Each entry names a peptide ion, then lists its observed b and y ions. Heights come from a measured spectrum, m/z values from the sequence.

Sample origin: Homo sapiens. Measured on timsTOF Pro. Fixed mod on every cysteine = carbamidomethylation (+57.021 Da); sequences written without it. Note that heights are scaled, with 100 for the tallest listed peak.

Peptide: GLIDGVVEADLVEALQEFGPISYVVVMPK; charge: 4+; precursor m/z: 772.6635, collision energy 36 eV
  (375.206, 69) y3
  (456.245, 100) b5
  (474.274, 69) y4
  (573.343, 96) y5
  (654.382, 56) b7
  (672.411, 63) y6
  (835.475, 70) y7
  (922.507, 63) y8
  (969.489, 9) b10

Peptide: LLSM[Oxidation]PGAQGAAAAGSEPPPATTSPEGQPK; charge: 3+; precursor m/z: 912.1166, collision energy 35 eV
  (653.836, 47) y13²⁺
  (655.341, 100) y6
  (686.354, 95) b7
  (790.384, 82) y16²⁺
  (942.471, 64) b10
  (944.468, 69) y9
  (1155.583, 23) b13
  (1212.604, 79) b14
  (1306.664, 50) y13
  (1435.706, 46) y14

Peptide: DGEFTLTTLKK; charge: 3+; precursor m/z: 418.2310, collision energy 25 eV
  (275.208, 100) y2
  (352.239, 66) y6²⁺
  (489.340, 48) y4
  (540.819, 51) y9²⁺
  (550.214, 34) b5
  (590.387, 31) y5
  (703.471, 51) y6
  (804.519, 46) y7

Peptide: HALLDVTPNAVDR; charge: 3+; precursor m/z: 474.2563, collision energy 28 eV
  (209.103, 25) b2
  (322.187, 22) b3
  (336.177, 58) y6²⁺
  (389.214, 16) y3
  (435.271, 21) b4
  (460.251, 27) y4
  (550.291, 29) y10²⁺
  (550.298, 100) b5
  (574.294, 25) y5
  (649.367, 31) b6
  (671.347, 83) y6
  (750.414, 10) b7
  (772.395, 9) y7

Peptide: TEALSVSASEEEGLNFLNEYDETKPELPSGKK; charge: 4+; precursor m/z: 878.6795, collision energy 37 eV
  (231.098, 100) b2
  (302.135, 55) b3
  (415.219, 30) b4
  (502.251, 11) b5
  (516.314, 22) y5
  (601.319, 45) b6
  (664.856, 54) y12²⁺
  (688.351, 22) b7
  (759.388, 23) b8
  (810.909, 38) y14²⁺
  (846.420, 20) b9
  (867.931, 42) y15²⁺
  (924.473, 19) y16²⁺
  (1055.029, 47) y18²⁺
  (1104.505, 18) b11
  (1111.571, 26) y19²⁺
  (1140.081, 35) y20²⁺
  (1290.570, 27) b13
  (1328.706, 30) y12

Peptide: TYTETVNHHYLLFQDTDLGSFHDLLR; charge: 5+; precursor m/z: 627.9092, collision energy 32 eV
  (265.118, 18) b2
  (288.203, 52) y2
  (400.724, 42) y6²⁺
  (401.287, 56) y3
  (472.751, 34) y8²⁺
  (473.717, 10) b8²⁺
  (516.314, 100) y4
  (529.293, 60) y9²⁺
  (542.246, 47) b9²⁺
  (586.807, 73) y10²⁺
  (623.778, 51) b10²⁺
  (637.330, 46) y11²⁺
  (653.373, 45) y5
  (694.844, 65) y12²⁺
  (736.862, 65) b12²⁺
  (800.441, 15) y6
  (887.473, 28) y7
  (931.939, 44) b15²⁺
  (944.495, 29) y8
  (945.491, 36) y16²⁺
  (1172.606, 20) y10
  (1246.549, 14) b10

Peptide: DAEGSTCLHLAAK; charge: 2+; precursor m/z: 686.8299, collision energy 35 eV
  (289.187, 100) y3
  (373.135, 71) b4
  (539.330, 45) y5
  (561.215, 37) b6
  (652.414, 42) y6
  (812.445, 9) y7
  (1057.546, 22) y10
  (1186.589, 58) y11